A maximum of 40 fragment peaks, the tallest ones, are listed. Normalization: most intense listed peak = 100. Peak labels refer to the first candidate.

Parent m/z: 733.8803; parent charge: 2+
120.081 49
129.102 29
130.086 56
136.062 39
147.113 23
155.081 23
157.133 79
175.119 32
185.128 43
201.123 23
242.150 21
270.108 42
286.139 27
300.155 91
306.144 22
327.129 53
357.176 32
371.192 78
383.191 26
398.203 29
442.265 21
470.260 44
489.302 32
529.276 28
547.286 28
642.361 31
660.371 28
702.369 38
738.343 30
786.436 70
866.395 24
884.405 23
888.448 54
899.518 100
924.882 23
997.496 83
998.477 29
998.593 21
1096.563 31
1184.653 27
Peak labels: 147.113: y1 +K | 489.302: y5 | 884.405: y8 +ES(+79.97)V | 997.496: y9 +I | 1096.563: y10 +V | 185.128: b2 +AL | 300.155: b3 +D | 371.192: b4 +A | 470.260: b5 +V | 129.102: y1-H2O | 130.086: y1-NH3 | 738.343: y7-NH3 | 786.436: y8-H3PO4 | 866.395: y8-H2O | 899.518: y9-H3PO4 | 998.593: y10-H3PO4 | 1184.653: y12-H3PO4 | 157.133: a2 | 442.265: a5 | 201.123: internal-VT | 242.150: internal-GAL | 286.139: internal-DAV
Interpretation: ALDAVIES(+79.97)VTGALK, very likely, 95%
Mods: phosphorylation on S8
Share of listed intensity explained: 62%
Bonds covered: 7 of 13
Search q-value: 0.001
Protein match: DNA-binding protein HU-beta (hupB, P05384)
Protein positions: 24-37
Observed mass: 1465.746 Da
Order not shown by the fragments: A1-L2, E7-V9, T10-L13

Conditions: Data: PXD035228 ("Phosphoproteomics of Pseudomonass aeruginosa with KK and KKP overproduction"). Source organism: Pseudomonas aeruginosa PAO1. Sample details: strain: PAO1; genotype: overexpression of pfkA-pfkB-pfpC (KKP) from pHERD20T; treatment: L-arabinose induction; medium: LB with ampicillin. Digestion: trypsin. Which instrument and fragmentation? Q Exactive HF and HCD.